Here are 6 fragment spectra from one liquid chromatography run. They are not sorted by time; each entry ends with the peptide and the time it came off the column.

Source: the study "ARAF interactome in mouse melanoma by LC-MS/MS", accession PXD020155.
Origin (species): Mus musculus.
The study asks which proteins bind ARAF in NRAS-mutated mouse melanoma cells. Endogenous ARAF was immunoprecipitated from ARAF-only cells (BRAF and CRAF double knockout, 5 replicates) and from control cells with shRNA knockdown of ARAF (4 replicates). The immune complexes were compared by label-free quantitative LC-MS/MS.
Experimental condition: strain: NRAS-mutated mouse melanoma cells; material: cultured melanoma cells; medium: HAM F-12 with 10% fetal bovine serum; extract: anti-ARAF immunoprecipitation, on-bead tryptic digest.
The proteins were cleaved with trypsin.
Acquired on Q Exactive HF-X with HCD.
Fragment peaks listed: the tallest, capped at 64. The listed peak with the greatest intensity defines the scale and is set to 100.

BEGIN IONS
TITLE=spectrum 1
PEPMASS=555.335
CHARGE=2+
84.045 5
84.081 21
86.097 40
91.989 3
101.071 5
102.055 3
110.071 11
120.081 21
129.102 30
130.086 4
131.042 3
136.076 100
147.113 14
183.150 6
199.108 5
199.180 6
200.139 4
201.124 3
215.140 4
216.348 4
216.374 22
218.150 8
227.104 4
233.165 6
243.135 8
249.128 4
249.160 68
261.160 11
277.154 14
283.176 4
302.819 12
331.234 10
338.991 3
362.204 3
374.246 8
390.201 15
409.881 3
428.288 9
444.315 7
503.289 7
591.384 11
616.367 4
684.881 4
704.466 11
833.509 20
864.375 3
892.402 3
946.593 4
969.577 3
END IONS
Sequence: YLELFLLAK
Posterior probability: 0.99
Annotation: 84.045 E-H2O immonium; 84.081 K-NH3 immonium; 86.097 L/I immonium; 102.055 E immonium; 120.081 F immonium; 129.102 y1-H2O; 130.086 y1-NH3; 136.076 Y immonium; 147.113 y1; 200.139 y2-H2O; 201.124 y2-NH3; 215.140 internal LE-CO; 218.150 y2; 233.165 internal LF-CO; 243.135 internal LE; 249.160 a2; 261.160 internal LF; 277.154 b2; 331.234 y3; 390.201 internal ELF; 444.315 y4; 591.384 y5; 704.466 y6; 833.509 y7; 946.593 y8
RT (min): 88.6

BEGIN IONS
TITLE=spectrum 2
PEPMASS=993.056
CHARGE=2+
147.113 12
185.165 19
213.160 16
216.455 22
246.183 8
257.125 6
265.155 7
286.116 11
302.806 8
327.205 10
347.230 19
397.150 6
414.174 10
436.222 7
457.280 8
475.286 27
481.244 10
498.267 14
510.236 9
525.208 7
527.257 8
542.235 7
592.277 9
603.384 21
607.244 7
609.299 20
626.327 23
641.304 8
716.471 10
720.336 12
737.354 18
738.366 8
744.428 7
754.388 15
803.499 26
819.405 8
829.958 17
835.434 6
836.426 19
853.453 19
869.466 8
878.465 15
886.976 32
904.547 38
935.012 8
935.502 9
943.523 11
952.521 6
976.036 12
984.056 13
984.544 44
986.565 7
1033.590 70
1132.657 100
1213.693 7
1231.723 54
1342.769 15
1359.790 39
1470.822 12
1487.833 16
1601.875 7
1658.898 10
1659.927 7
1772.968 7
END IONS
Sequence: VLNGNQQVVETSLKQTVK
Posterior probability: 0.99
Annotation: 147.113 y1; 185.165 a2; 213.160 b2; 246.183 y2; 257.125 internal QQ; 286.116 internal NGN; 327.205 b3; 347.230 y3; 414.174 internal NGNQ; 457.280 y4-H2O; 475.286 y4; 481.244 b5-NH3; 498.267 b5; 603.384 y5; 609.299 b6-NH3; 626.327 b6; 716.471 y6; 737.354 b7-NH3; 744.428 y13++; 754.388 b7; 803.499 y7; 829.958 y15++; 835.434 b8-H2O; 836.426 b8-NH3; 853.453 b8; 878.465 y16-NH3++; 886.976 y16++; 904.547 y8; 935.012 y17-NH3++; 935.502 b9-NH3; 943.523 y17++; 952.521 b9; 984.056 precursor-H2O++; 984.544 precursor-NH3++; 1033.590 y9; 1132.657 y10; 1231.723 y11; 1342.769 y12-NH3; 1359.790 y12; 1470.822 y13-NH3; 1487.833 y13; 1601.875 y14; 1658.898 y15; 1772.968 y16
RT (min): 46.6

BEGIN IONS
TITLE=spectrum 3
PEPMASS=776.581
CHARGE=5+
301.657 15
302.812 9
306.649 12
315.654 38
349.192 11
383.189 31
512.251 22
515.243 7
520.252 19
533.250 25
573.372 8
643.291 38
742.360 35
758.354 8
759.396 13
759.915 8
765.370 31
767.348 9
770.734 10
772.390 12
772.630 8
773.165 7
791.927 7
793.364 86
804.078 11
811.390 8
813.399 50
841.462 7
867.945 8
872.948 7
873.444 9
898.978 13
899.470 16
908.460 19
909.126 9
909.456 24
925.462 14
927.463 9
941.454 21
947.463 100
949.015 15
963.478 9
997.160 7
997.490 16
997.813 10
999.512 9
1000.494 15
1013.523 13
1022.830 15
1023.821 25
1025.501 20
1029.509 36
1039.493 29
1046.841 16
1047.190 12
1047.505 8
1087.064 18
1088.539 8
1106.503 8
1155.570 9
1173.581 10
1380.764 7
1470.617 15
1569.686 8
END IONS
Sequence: MARSSPYPTDVARVVNAPIFHVNSDDPEAVMYVCK
Posterior probability: 0.99
Annotation: 306.649 b6-H2O++; 315.654 b6++; 349.192 y3; 512.251 y4; 515.243 b5-H2O; 520.252 y9++; 533.250 b5; 643.291 y5; 742.360 y6; 765.370 a7; 770.734 b21+++; 773.165 precursor-NH3^5; 793.364 b7; 813.399 y7; 872.948 b16++; 873.444 b16++ isotope; 899.470 b17-H2O++; 908.460 b17++; 909.126 b25+++; 909.456 b25+++ isotope; 947.463 b26+++; 963.478 y26+++; 997.160 y27+++; 997.490 y27+++ isotope; 1013.523 b19++; 1022.830 b28+++; 1029.509 y28+++; 1039.493 y9; 1087.064 b20++; 1106.503 b10; 1470.617 y13; 1569.686 y14
RT (min): 77.7

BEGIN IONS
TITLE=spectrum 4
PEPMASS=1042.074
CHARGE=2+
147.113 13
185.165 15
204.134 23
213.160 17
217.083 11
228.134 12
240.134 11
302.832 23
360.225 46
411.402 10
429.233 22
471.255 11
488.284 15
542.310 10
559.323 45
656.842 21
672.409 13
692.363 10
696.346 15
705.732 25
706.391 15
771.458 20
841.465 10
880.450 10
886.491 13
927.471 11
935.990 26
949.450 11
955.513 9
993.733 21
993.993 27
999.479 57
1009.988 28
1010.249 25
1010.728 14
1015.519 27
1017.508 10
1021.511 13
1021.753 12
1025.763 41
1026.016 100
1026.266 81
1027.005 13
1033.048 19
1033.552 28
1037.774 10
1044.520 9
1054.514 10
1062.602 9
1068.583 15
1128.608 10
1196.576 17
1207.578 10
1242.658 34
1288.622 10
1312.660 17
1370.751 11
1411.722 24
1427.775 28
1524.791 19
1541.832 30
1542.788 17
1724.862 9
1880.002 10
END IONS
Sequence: VISELNGKNIEDVIAQGVGK
Posterior probability: 0.99
Annotation: 147.113 y1; 185.165 a2; 204.134 y2; 213.160 b2; 228.134 internal LN; 360.225 y4; 429.233 b4; 471.255 y5-NH3; 488.284 y5; 542.310 b5; 559.323 y6; 656.842 b12++; 672.409 y7; 696.346 b7-NH3; 771.458 y8; 841.465 b8; 886.491 y9; 927.471 y18-NH3++; 935.990 y18++; 955.513 b9; 1015.519 y10; 1033.048 precursor-H2O++; 1033.552 precursor-NH3++; 1068.583 b10; 1128.608 y11; 1242.658 y12; 1312.660 b12; 1370.751 y13; 1411.722 b13; 1427.775 y14; 1524.791 y15-NH3; 1541.832 y15; 1880.002 b18
RT (min): 71.6

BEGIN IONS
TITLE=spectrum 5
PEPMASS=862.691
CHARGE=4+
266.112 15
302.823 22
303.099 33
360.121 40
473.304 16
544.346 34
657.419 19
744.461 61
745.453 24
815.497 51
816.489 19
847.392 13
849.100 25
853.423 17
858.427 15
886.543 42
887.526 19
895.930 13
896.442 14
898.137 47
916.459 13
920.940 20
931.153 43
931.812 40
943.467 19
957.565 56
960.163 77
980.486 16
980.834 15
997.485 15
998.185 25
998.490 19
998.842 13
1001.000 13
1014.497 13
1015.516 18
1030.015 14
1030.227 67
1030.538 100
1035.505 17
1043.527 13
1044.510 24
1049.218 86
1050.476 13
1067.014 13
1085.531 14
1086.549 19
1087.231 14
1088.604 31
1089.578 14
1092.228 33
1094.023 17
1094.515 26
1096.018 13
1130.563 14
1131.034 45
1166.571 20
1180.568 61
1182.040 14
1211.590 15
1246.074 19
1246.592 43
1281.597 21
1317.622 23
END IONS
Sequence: (ac)-MEGPLSVFGDRSTGEAVRSQNVMAAASIANIVK
Posterior probability: 0.99
Annotation: 303.099 b2; 360.121 b3; 473.304 y4; 544.346 y5; 657.419 y6; 744.461 y7; 815.497 y8; 849.100 y25+++; 858.427 precursor-NH3++++; 886.543 y9; 898.137 y26+++; 931.153 y27+++; 957.565 y10; 960.163 y28+++; 1030.227 y30+++; 1049.218 y31+++; 1088.604 y11; 1092.228 y32+++; 1131.034 b21++; 1180.568 b22++; 1246.074 b23++; 1281.597 b24++
RT (min): 93.7

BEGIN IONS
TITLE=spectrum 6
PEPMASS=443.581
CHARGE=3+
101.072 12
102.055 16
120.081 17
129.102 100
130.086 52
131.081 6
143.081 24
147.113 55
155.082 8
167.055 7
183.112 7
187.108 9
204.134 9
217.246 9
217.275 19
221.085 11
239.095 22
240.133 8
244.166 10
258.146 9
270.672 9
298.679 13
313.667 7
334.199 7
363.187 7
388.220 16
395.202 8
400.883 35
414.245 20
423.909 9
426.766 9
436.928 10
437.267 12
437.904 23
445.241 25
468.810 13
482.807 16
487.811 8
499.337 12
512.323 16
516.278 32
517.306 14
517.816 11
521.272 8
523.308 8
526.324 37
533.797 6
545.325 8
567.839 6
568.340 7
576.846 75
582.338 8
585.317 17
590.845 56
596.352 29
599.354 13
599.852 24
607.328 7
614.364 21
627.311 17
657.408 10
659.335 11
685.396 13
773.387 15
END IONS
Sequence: RLSGLSAQAGPSGK
Posterior probability: 0.99
Annotation: 101.072 Q immonium; 129.102 y1-H2O; 130.086 y1-NH3; 147.113 y1; 187.108 y2-NH3; 204.134 y2; 240.133 internal LSG-H2O; 258.146 internal LSG; 298.679 b6-H2O++; 313.667 y7-H2O++; 334.199 b7-H2O++; 388.220 y4; 414.245 b4; 437.904 precursor-NH3+++; 445.241 y5; 516.278 y6; 521.272 y12-H2O++; 596.352 b6-H2O; 614.364 b6; 627.311 y7-NH3; 657.408 a7; 685.396 b7
RT (min): 26.0